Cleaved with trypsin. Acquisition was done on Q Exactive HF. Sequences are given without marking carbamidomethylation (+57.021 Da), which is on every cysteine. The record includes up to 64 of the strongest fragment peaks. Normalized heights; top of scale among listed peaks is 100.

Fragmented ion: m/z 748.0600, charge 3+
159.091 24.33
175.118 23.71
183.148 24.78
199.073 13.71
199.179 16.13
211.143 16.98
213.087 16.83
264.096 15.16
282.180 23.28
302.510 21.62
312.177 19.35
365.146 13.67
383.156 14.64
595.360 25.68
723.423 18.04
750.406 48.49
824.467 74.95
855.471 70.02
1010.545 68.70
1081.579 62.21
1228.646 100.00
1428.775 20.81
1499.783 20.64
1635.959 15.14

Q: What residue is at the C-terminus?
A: Arginine (R).

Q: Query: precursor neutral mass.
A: First m/z − 1.00728, then × 3: 2241.158 Da.

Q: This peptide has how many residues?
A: Residue count: 20.

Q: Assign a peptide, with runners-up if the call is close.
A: ETSTNPIASIFAWTQGLLHR 99%

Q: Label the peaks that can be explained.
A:
* 1228.646 = y10
* 824.467 = y7
* 855.471 = y15 2+
* 1010.545 = y8
* 1081.579 = y9
* 750.406 = y13 2+
* 595.360 = y5
* 183.148 = int(PI-CO)
* 159.091 = immonium W
* 175.118 = y1
* 282.180 = int(PIA)
* 1428.775 = y12
* 1499.783 = y13
* 312.177 = y2
* 723.423 = y6
* 211.143 = int(PI)
* 213.087 = b2-H2O

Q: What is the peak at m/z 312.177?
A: m/z 312.177 is labelled y2, which refers to the last 2 residues (HR), charge 1+.

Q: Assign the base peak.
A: mz=1228.646; ion=y10; description=the last 10 residues (FAWTQGLLHR), charge 1+

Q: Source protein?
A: Isocitrate dehydrogenase [NADP] (A0A7M7GAJ9), residues 392 to 411.

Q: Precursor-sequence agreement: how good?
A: The error is +1.8 ppm, given a calculated m/z of 748.0587.